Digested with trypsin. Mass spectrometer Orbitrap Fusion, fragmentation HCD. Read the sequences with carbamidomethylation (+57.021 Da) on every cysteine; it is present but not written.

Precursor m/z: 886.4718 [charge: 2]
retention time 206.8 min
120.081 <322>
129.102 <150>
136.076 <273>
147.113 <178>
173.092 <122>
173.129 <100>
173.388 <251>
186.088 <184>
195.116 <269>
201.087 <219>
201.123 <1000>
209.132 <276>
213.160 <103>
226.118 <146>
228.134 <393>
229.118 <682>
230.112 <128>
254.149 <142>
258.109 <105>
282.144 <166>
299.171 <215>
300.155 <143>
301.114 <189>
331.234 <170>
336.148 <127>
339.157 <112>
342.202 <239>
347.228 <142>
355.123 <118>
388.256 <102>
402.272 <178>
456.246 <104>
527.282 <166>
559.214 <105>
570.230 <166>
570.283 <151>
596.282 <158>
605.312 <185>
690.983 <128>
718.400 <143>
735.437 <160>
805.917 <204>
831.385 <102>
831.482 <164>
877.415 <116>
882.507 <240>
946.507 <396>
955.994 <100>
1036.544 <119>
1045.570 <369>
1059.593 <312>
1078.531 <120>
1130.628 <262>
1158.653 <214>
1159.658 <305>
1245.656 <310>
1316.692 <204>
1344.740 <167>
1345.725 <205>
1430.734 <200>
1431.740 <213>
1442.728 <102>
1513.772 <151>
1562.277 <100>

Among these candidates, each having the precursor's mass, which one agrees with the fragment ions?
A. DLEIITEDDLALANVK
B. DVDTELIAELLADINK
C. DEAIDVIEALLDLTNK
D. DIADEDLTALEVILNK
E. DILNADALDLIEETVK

Choose E, DILNADALDLIEETVK.

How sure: 99%
Identified fragments: 129.102: y1-H2O, 147.113: y1, 201.123: a2, 229.118: b2, 258.109: int ADA, 299.171: int LNA, 300.155: int DAL, 301.114: int NAD, 342.202: b3, 347.228: y3, 456.246: b4, 527.282: b5, 605.312: y5, 718.400: y6, 831.482: y7, 946.507: y8, 1059.593: y9, 1130.628: y10, 1245.656: y11, 1316.692: y12, 1430.734: y13, 1431.740: y13 isotope